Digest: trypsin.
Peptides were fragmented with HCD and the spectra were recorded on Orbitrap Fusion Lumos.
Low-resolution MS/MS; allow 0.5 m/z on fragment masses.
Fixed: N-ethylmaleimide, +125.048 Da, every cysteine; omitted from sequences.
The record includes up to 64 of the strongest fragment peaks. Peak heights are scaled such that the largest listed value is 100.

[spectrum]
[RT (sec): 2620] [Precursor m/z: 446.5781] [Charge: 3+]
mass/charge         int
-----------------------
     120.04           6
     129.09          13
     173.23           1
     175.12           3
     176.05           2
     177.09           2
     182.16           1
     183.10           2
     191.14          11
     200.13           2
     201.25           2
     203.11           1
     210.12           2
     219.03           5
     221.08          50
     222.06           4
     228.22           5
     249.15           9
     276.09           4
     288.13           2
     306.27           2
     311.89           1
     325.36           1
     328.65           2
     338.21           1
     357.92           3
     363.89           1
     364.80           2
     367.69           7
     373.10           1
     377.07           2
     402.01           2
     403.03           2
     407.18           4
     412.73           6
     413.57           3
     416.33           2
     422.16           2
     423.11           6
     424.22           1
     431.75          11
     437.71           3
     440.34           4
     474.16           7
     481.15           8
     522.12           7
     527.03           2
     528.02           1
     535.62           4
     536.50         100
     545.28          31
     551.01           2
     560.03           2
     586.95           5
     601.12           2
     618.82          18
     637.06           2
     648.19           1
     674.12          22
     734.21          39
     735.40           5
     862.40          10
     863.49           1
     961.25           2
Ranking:
  TFQVKPDVFTR (confidence 0.99)
Modifications: none
Calculated monoisotopic mass: 1336.7139 Da
Mass error: -1.1 ppm
Matched intensity: 68%
Ion assignments:
y9-18(2+): 536.50
a2: 221.08
y6: 734.21
y9(2+): 545.28
y10(2+): 618.82
y7(2+): 431.75
y7: 862.40
b2: 249.15
y8(2+): 481.15
y4: 522.12
y6(2+): 367.69
y3: 423.11
imm F: 120.04
y6 13C: 735.40
y2: 276.09
y1: 175.12
b3: 377.07
y3 13C: 424.22
y7 13C: 863.49